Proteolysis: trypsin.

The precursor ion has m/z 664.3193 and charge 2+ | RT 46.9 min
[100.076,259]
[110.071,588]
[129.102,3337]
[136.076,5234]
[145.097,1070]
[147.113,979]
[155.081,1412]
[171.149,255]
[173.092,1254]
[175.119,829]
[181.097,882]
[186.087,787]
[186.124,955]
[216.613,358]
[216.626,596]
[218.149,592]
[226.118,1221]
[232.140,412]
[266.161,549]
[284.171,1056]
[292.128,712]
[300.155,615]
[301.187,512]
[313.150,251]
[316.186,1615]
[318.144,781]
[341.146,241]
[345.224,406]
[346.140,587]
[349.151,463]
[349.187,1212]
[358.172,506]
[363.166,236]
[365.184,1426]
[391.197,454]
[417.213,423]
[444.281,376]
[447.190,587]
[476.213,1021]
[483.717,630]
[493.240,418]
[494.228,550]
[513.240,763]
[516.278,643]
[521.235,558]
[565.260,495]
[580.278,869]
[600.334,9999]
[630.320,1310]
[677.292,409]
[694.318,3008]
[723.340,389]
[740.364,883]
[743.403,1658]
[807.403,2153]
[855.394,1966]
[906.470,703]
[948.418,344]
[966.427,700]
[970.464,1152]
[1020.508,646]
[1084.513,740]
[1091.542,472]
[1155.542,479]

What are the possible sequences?
ATANYLNSQM(+15.99)AK (very strong, 99%)

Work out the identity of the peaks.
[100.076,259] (n/a)
[110.071,588] (n/a)
[129.102,3337] (y1-H2O)
[136.076,5234] (Y immonium)
[145.097,1070] (a2)
[147.113,979] (y1)
[155.081,1412] (b2-H2O)
[171.149,255] (n/a)
[173.092,1254] (b2)
[175.119,829] (n/a)
[181.097,882] (n/a)
[186.087,787] (n/a)
[186.124,955] (n/a)
[216.613,358] (n/a)
[216.626,596] (n/a)
[218.149,592] (y2)
[226.118,1221] (b3-H2O)
[232.140,412] (n/a)
[266.161,549] (n/a)
[284.171,1056] (n/a)
[292.128,712] (n/a)
[300.155,615] (n/a)
[301.187,512] (y3-CH4SO)
[313.150,251] (n/a)
[316.186,1615] (n/a)
[318.144,781] (n/a)
[341.146,241] (b4-NH3)
[345.224,406] (n/a)
[346.140,587] (n/a)
[349.151,463] (internal ANY)
[349.187,1212] (n/a)
[358.172,506] (b4)
[363.166,236] (n/a)
[365.184,1426] (y3)
[391.197,454] (internal NYL)
[417.213,423] (n/a)
[444.281,376] (n/a)
[447.190,587] (n/a)
[476.213,1021] (y4-NH3)
[483.717,630] (n/a)
[493.240,418] (y4)
[494.228,550] (n/a)
[513.240,763] (n/a)
[516.278,643] (y5-CH4SO)
[521.235,558] (b5)
[565.260,495] (n/a)
[580.278,869] (y5)
[600.334,9999] (n/a)
[630.320,1310] (y6-CH4SO)
[677.292,409] (y6-NH3)
[694.318,3008] (y6)
[723.340,389] (n/a)
[740.364,883] (n/a)
[743.403,1658] (y7-CH4SO)
[807.403,2153] (y7)
[855.394,1966] (n/a)
[906.470,703] (y8-CH4SO)
[948.418,344] (n/a)
[966.427,700] (n/a)
[970.464,1152] (y8)
[1020.508,646] (y9-CH4SO)
[1084.513,740] (y9)
[1091.542,472] (y10-CH4SO)
[1155.542,479] (y10)

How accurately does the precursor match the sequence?
The error is +0.2 ppm relative to the theoretical m/z of 664.3192.

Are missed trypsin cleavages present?
No, none.